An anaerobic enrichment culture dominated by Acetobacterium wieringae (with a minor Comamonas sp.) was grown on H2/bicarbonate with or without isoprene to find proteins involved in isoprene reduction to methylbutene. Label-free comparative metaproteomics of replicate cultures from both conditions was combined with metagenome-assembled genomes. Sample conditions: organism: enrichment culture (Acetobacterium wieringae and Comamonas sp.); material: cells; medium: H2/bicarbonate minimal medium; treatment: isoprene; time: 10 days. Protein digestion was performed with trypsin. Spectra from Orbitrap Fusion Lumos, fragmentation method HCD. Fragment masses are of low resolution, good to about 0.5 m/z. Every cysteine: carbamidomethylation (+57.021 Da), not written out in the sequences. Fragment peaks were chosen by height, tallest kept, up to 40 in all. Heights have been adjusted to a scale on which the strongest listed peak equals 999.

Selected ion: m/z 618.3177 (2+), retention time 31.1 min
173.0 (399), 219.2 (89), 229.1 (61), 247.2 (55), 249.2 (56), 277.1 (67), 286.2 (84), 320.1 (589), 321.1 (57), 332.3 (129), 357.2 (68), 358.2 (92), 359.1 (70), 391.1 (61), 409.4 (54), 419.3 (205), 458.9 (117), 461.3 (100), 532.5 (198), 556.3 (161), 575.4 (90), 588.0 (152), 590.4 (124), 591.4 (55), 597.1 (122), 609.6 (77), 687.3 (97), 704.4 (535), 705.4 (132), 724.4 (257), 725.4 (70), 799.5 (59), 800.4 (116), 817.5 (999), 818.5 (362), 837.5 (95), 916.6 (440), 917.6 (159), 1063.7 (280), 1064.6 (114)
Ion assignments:
| m/z | ion |
|---|---|
| 173.0 | b1 |
| 320.1 | b2 |
| 332.3 | y3 |
| 409.4 | y7 2+ |
| 419.3 | b3 |
| 458.9 | y8 2+ |
| 461.3 | y4 |
| 532.5 | y9 2+ |
| 590.4 | y5 |
| 591.4 | y5 M+1 |
| 609.6 | p-H2O 2+ |
| 687.3 | y6-NH3 |
| 704.4 | y6 |
| 705.4 | y6 M+1 |
| 799.5 | y7-H2O |
| 800.4 | y7-NH3 |
| 817.5 | y7 |
| 818.5 | y7 M+1 |
| 916.6 | y8 |
| 917.6 | y8 M+1 |
| 1063.7 | y9 |
| 1064.6 | y9 M+1 |
Interpretation: (+43.01)-EFVLNEEGKK, 90%
PTMs: carbamylation on the N-terminus
Calculated mass: 1234.6194 Da
Mass error: +1.2 ppm
Bond coverage: 7 of 9
Precursor neutral mass: 1234.621 Da